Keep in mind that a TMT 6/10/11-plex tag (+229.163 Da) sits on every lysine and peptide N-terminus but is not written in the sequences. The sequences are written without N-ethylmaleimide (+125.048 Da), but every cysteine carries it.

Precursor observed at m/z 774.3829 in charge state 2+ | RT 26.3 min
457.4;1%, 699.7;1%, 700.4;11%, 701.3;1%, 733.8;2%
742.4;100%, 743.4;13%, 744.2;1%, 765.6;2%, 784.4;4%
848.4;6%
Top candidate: NLQDAM[Oxidation]QVCR 0.60
Peak annotations: 457.4: b2, 700.4: b4, 701.3: b4 M+1, 765.6: p-H2O++, 848.4: y6

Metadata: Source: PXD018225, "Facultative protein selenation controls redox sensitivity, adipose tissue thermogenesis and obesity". This one is from Mus musculus. The protein sample was treated with trypsin for digestion. Acquired on LTQ Orbitrap Velos with CID. Fragment m/z values are accurate only to about 0.5.